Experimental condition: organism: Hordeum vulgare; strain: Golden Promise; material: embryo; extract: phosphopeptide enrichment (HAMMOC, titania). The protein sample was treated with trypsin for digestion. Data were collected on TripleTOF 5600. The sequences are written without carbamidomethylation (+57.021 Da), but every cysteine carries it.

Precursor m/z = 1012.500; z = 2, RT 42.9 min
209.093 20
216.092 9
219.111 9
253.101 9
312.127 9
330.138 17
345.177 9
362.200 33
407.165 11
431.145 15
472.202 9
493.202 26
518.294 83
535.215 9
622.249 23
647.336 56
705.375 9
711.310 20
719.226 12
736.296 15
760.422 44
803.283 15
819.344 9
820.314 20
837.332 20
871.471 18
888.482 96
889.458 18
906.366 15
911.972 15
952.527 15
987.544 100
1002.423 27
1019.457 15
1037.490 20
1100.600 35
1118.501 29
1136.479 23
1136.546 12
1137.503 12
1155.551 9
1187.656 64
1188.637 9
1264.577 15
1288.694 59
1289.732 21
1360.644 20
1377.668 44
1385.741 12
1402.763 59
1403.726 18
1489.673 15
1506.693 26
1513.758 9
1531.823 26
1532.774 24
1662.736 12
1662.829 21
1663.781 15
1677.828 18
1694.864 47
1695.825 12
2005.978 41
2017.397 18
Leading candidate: SNQYENTSLVQIEGVNTK (0.99)
Explained intensity: 68%
Bonds covered: 12 of 17
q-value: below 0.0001
Order not fixed by the main ion series: S1-N2, S8-L9, G14-V15, N16-K18
Matched peaks: {"b(3)-H2O": 312.127, "b(3)": 330.138, "y(3)-NH3": 345.177, "y(3)": 362.200, "b(4)": 493.202, "y(5)": 518.294, "internal-NQYE": 535.215, "b(5)": 622.249, "y(6)": 647.336, "b(6)": 736.296, "y(7)": 760.422, "b(7)-NH3": 820.314, "b(7)": 837.332, "y(8)": 888.482, "b(8)-H2O": 906.366, "y(16)(2+)": 911.972, "y(9)": 987.544, "b(9)-H2O": 1019.457, "b(10)-H2O": 1118.501, "y(11)": 1187.656, "b(11)": 1264.577, "y(12)": 1288.694, "b(12)-NH3": 1360.644, "b(12)": 1377.668, "y(13)-NH3": 1385.741, "y(13)": 1402.763, "b(13)-NH3": 1489.673, "b(13)": 1506.693, "y(14)-H2O": 1513.758, "y(14)": 1531.823, "b(15)": 1662.829, "y(15)-NH3": 1677.828, "y(15)": 1694.864}